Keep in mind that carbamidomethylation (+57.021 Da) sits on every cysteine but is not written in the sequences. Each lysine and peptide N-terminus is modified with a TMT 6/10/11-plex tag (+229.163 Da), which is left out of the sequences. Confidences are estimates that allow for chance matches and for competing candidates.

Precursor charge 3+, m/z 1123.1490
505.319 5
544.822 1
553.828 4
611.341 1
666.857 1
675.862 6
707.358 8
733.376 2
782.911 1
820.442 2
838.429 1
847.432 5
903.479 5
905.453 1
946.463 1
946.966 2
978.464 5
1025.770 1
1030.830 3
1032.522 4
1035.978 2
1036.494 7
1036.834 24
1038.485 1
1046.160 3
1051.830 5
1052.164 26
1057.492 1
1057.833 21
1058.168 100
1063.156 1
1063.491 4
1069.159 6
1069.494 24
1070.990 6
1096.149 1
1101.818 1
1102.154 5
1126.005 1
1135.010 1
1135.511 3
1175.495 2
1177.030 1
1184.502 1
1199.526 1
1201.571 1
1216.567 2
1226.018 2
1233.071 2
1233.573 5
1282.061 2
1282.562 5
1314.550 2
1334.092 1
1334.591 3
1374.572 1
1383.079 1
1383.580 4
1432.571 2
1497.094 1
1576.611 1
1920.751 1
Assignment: FNTDLT(+79.97)ES(+79.97)DM(+15.99)DEVDEDEKDEK
Estimated confidence: firm
Mods: phosphorylation on T6, phosphorylation on S8 and oxidation on M10
Molecular formula: C125[13C]12H216N27[15N]3O61P2S
Calculated monoisotopic mass: 3366.4232 Da
Precursor mass error: +0.6 ppm
Backbone bonds with an ion: 11 of 20
Protein: Mannose-6-phosphate isomerase, putative (PF3D7_0801800, Q8IAL6)
Organism: Plasmodium falciparum
Residues the ladder does not order: F1-D4, T6-S8, M10-D11, E17-D19, E20-K21
Assignments: y2 = 505.32, y5++ = 553.83, y6++ = 611.34, y7++ = 675.86, y8++ = 733.38, y9++ = 782.91, y10++ = 847.43, y12++ = 978.46, y13++ = 1035.98, b4 = 707.36, b5 = 820.44, y5-H2O++ = 544.82, y7-H2O++ = 666.86, y10-H2O++ = 838.43, y12-CH4SO++ = 946.46, y15-H3PO4++ = 1135.01, y15-NH3++ = 1175.50, y17-H3PO4++ = 1282.06, b6-H3PO4 = 903.48, b7-H3PO4 = 1032.52, b8-H3PO4 = 1199.53, b9-H3PO4 = 1314.55, b11-H3PO4 = 1576.61, b19-H3PO4++ = 1383.08, p-CH4SO+++ = 1101.82, y12-CH4SO++ isotope = 946.97, y15-H3PO4++ isotope = 1135.51, y17-H3PO4++ isotope = 1282.56, b19-H3PO4++ isotope = 1383.58

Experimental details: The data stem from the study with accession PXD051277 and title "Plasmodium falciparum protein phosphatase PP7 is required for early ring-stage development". Origin (species): Plasmodium falciparum 3D7. Recorded for this sample: strain: 3D7 DiCre PP7-HA:loxP; material: schizonts (saponin-lysed parasite pellet); medium: RPMI 1640 with Albumax II in human erythrocytes; extract: SMOAC phosphopeptide enrichment, basic reversed-phase fractionation; tmt channels: vehicle (DMSO) vs rapamycin-induced PP7 disruption, 5 each; fraction: fraction 4. The peptides come from proteins digested with trypsin. The measurements used Orbitrap Eclipse as the mass spectrometer and CID for fragmentation.